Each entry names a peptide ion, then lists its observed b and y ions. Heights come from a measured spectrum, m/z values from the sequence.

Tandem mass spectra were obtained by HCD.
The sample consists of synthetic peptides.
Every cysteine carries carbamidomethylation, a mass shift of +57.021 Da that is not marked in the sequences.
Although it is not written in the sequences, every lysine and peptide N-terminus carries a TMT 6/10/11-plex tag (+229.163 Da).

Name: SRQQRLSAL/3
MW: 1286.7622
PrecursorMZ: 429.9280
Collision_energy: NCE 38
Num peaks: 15
132.102 100 y(1)
203.139 30 y(2)
237.155 35 b(2)++
290.171 15 y(3)
301.185 15 b(3)++
317.202 10 b(1)
365.214 25 b(4)++
443.264 15 b(5)++
473.303 5 b(2)
486.291 5 y(8)++
499.806 5 b(6)++
543.323 10 b(7)++
559.356 5 y(5)
687.415 10 y(6)
815.473 10 y(7)

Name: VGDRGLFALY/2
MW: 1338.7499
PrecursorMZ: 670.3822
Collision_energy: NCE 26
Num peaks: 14
182.081 5 y(1)
295.165 8 y(2)
329.239 6 b(1)
414.250 3 b(6)++
487.785 6 b(7)++
501.287 15 b(3)
523.303 24 b(8)++
579.845 100 b(9)++
657.388 3 b(4)
839.477 13 y(7)
974.562 1 b(7)
1011.526 6 y(9)
1045.599 4 b(8)
1158.683 3 b(9)

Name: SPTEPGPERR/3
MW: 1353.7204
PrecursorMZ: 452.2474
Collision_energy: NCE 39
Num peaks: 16
166.114 16 y(2)++
175.119 20 y(1)
279.161 5 y(4)++
307.672 6 y(5)++
317.202 25 b(1)
331.220 6 y(2)
356.198 100 y(6)++
420.720 1 y(7)++
515.303 17 b(3)
519.770 7 y(9)++
557.315 4 y(4)
590.812 3 b(9)++
614.337 7 y(5)
644.345 36 b(4)
711.390 7 y(6)
798.419 2 b(6)

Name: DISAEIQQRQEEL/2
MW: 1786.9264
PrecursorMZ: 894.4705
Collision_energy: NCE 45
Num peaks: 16
132.102 4 y(1)
345.197 100 b(1)
458.281 21 b(2)
545.313 31 b(3)
616.350 32 b(4)
635.851 3 b(9)++
674.347 5 y(5)
745.393 74 b(5)
802.405 2 y(6)
858.477 16 b(6)
930.464 8 y(7)
986.536 7 b(7)
1043.548 6 y(8)
1243.628 3 y(10)
1330.660 9 y(11)
1443.744 8 y(12)

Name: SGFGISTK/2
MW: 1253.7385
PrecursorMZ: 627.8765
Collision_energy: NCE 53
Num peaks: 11
317.202 94 b(1)
374.224 100 b(2)
376.276 55 y(1)
477.323 24 y(2)
521.292 69 b(3)
564.355 28 y(3)
578.314 98 b(4)
677.440 3 y(4)
691.398 9 b(5)
734.461 6 y(5)
778.430 5 b(6)

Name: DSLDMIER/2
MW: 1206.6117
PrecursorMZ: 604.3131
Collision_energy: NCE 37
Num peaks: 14
175.119 62 y(1)
304.162 5 y(2)
345.197 17 b(1)
417.246 3 y(3)
432.229 10 b(2)
545.313 9 b(3)
548.286 59 y(4)
660.340 100 b(4)
663.313 5 y(5)
776.397 4 y(6)
791.381 51 b(5)
863.429 31 y(7)
904.465 13 b(6)
1033.507 13 b(7)

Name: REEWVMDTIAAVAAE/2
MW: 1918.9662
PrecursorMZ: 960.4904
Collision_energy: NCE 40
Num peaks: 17
148.060 14 y(1)
219.098 11 y(2)
290.135 2 y(3)
386.271 4 b(1)
515.314 3 b(2)
531.277 4 y(6)
588.289 100 b(7)++
638.813 76 b(8)++
644.357 7 b(3)
695.355 32 b(9)++
730.874 41 b(10)++
766.392 10 b(11)++
830.436 4 b(4)
929.504 5 b(5)
1060.545 2 b(6)
1175.572 20 b(7)
1276.624 9 y(12)

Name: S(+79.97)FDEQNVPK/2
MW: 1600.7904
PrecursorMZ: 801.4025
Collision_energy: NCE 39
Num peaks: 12
376.276 14 y(1)
397.169 6 b(1)
473.328 100 y(2)
572.397 7 y(3)
659.264 4 b(3)
686.440 4 y(4)
788.307 1 b(4)
814.498 2 y(5)
943.541 3 y(6)
1030.408 2 b(6)
1058.568 1 y(7)
1129.476 1 b(7)

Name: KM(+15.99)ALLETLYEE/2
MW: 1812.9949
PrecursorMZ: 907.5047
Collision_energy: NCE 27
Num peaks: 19
277.103 3 y(2)
440.166 8 y(3)
516.338 7 b(5)++
553.250 2 y(4)
580.859 18 b(6)++
587.428 2 b(1)
631.383 51 b(7)++
654.298 2 y(5)
687.925 97 b(8)++
769.457 69 b(9)++
783.341 2 y(6)
805.501 2 b(3)
833.978 100 b(10)++
918.585 4 b(4)
1031.669 6 b(5)
1160.711 10 b(6)
1261.759 7 b(7)
1374.843 13 b(8)
1537.906 5 b(9)